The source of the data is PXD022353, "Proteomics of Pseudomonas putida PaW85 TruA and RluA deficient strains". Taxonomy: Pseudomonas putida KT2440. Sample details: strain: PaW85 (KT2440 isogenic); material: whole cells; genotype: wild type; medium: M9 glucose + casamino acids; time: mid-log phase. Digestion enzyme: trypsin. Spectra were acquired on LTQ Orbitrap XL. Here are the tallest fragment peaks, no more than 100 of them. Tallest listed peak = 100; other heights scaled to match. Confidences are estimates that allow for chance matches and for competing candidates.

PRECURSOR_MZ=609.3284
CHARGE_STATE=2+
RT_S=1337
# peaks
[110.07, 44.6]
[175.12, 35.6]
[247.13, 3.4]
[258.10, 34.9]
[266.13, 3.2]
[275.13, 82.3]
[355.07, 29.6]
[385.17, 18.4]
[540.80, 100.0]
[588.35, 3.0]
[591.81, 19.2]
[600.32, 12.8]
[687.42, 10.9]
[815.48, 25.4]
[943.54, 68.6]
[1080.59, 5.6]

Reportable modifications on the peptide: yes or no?
No modification to report.

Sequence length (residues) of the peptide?
Peptide length = 10 residues.

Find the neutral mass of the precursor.
1216.642 Da; that is (m/z − 1.00728) times 2.

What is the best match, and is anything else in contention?
HHQQVVAKDR, 0.99

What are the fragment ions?
110.07 (imm. H); 175.12 (y1); 247.13 (a2); 266.13 (internal-HQ); 275.13 (b2); 385.17 (b3-H2O); 540.80 (y9^2+); 588.35 (y5); 600.32 (precursor-H2O^2+); 687.42 (y6); 815.48 (y7); 943.54 (y8); 1080.59 (y9)

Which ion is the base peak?
For m/z 540.80, the assignment is y9^2+: the last 9 residues (HQQVVAKDR), charge 2+.

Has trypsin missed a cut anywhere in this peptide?
1, after K8.

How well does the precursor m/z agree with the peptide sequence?
The error is -0.2 ppm relative to the theoretical m/z of 609.3285.